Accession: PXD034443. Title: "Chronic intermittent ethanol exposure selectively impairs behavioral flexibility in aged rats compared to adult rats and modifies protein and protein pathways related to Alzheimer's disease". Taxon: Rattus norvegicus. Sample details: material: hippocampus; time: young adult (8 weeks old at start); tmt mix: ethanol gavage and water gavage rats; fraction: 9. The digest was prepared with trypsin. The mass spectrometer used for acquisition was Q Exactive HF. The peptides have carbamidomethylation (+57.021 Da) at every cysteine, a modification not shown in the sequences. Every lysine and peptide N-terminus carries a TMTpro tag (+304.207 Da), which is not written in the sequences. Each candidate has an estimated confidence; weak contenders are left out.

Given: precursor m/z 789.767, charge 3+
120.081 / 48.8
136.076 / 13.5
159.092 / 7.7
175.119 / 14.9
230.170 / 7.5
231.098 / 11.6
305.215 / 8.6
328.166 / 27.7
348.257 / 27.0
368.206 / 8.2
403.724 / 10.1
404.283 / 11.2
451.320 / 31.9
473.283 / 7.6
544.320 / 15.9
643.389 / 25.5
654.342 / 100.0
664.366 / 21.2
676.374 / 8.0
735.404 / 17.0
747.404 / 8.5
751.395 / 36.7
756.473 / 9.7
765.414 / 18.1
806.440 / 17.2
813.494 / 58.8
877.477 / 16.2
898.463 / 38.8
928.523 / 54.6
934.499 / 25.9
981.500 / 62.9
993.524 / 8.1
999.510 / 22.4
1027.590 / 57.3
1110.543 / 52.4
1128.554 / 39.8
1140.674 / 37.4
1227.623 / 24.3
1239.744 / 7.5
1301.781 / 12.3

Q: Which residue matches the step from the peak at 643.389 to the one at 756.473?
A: The step is 113.084; leucine or isoleucine (L/I) has residue mass 113.084 and matches it.

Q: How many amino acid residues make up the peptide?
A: 19 residues in total.

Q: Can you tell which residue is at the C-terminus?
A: The residue is arginine (R).

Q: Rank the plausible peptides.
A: SFDPFTEVIVDGIVANALR
Estimated probability: 99%

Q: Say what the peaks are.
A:
  120.08 imm(F)
  175.12 y1+
  231.10 internal-TE
  305.22 intact tag
  473.28 y4+
  544.32 y5+
  643.39 y6+
  654.34 b3+
  751.40 b4+
  756.47 y7+
  813.49 y8+
  898.46 b5+
  928.52 y9+
  981.50 b6-H2O+
  999.51 b6+
  1027.59 y10+
  1110.54 b7-H2O+
  1128.55 b7+
  1140.67 y11+
  1227.62 b8+
  1239.74 y12+

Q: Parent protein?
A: 1-phosphatidylinositol 4,5-bisphosphate phosphodiesterase beta-3 (Plcb3, Q99JE6), residues 710 to 728.

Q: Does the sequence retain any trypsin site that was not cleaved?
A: There are none.

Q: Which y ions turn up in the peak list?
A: y1, y4, y5, y6, y7, y8, y9, y10, y11 and y12.

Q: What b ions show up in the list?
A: b3, b4, b5, b6, b7 and b8.